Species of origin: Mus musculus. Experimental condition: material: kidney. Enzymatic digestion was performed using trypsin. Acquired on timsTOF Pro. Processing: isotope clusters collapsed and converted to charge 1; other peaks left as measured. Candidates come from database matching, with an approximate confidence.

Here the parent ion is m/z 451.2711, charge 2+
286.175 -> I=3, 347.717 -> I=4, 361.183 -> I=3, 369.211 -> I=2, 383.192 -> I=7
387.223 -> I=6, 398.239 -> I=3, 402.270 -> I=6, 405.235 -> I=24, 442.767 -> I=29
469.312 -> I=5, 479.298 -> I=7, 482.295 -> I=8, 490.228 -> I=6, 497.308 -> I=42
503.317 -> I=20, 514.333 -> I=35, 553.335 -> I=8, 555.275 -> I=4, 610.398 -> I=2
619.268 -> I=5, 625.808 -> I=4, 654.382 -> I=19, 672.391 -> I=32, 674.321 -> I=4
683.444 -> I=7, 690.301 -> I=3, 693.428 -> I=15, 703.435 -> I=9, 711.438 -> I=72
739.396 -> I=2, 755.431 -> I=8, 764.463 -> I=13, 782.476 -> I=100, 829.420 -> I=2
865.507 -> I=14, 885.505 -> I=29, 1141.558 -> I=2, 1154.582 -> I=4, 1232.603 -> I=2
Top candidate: KTPAVK(hib)AT
Confidence: highly likely, 90%
Modified residues: hydroxyisobutyrylation on K6
Chemical formula: C40H72N10O13
Error: -0.4 ppm
Matched intensity: 66%
Cleavages seen: 6 of 7
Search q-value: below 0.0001
Protein: ATP synthase F(0) complex subunit k, mitochondrial (Atp5mk, Q78IK2)
Position in protein: 51-58
Taxon: Mus musculus
Neutral mass: 900.528 Da
Annotated peaks:
286.175	internal K(hib)A
369.211	internal TPAV
387.223	y7(2+)
398.239	b4
405.235	y3
469.312	a5
479.298	b5-H2O
482.295	internal PAVK(hib)
497.308	b5
553.335	internal PAVK(hib)A
654.382	y6-H2O
672.391	y6
683.444	a6
693.428	b6-H2O
711.438	b6
755.431	y7-H2O
764.463	b7-H2O
782.476	b7